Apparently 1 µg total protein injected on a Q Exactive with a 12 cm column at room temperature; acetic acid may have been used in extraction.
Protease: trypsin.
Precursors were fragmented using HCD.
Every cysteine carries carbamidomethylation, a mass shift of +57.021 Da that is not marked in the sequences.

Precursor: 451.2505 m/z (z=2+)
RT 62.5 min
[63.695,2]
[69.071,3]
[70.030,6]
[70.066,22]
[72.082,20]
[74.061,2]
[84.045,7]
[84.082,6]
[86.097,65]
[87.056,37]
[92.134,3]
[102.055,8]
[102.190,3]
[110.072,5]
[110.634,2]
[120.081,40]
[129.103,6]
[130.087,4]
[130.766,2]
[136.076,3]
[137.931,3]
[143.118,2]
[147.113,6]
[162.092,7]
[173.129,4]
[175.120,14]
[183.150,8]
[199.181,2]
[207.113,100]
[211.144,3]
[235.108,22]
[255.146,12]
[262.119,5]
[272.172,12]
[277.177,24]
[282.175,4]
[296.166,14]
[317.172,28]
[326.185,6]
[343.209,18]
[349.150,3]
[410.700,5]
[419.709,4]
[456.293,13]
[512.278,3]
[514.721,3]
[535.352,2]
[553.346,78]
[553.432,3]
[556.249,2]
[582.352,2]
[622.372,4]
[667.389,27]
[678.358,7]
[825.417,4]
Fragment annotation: 175.120 y1 | 272.172 y2 | 343.209 y3 | 456.293 y4 | 553.346 y5 | 277.177 y5^2+ | 667.389 y6 | 235.108 b2 | 349.150 b3 | 255.146 y2-17 | 326.185 y3-17 | 207.113 a2 | 183.150 internal PI-28 | 211.144 internal PI | 262.119 internal FN | 70.066 P immonium | 86.097 L/I immonium | 87.056 N immonium | 120.081 F immonium
Proposed peptide: SFNPIAPR
P(correct): 99%
Monoisotopic mass: 900.4818 Da | Precursor error: +5.2 ppm | Explained intensity: 73% | Cleavages seen: 6 of 7 | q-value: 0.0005 | Neutral mass: 900.486 Da | Order not shown by the fragments: S1-F2